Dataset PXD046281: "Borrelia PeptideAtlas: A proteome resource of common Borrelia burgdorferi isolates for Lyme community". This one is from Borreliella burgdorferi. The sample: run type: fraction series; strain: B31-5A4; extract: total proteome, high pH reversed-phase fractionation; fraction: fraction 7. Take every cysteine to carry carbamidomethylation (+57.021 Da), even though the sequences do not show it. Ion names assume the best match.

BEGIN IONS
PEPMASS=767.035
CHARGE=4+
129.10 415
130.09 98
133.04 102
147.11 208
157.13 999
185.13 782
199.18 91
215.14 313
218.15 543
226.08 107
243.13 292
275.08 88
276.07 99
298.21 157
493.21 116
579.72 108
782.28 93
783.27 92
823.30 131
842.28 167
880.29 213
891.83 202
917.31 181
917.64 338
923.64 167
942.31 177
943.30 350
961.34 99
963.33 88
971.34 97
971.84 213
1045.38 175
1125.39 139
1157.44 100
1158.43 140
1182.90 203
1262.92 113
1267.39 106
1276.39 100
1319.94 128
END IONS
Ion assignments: y1 +K at 147.11; y2 +A at 218.15; y4 +CD at 493.21; y6 +CE at 782.28; y7 +C at 942.31; y9 +SK at 1157.44; y13^2+ at 823.30; y14^2+ +H at 891.83; y15^2+ +C at 971.84; y16^2+ +F at 1045.38; y17^2+ +C at 1125.39; y18^2+ +D at 1182.90; y19^2+ +C at 1262.92; y19^3+ at 842.28; y20^2+ +N at 1319.94; y20^3+ at 880.29; b2 +AL at 185.13; b3 +L at 298.21; y1-H2O at 129.10; y1-NH3 at 130.09; y15-NH3^2+ at 963.33; a2 at 157.13; LE-CO internal at 215.14; LE internal at 243.13; NC internal at 275.08; CD internal at 276.07; imm C(cam) at 133.04; y6 isotope at 783.27; y9 isotope at 1158.43
Proposed peptides:
1) ALLENCDCFCHDEN(deam)ESKCCECDAK - secure, 99%
Modified residues: deamidation on N14 | Formula: C118H181N35O49S6 | Explained intensity: 79% | Backbone bonds with an ion: 16 of 23 | Measured neutral mass: 3064.111 Da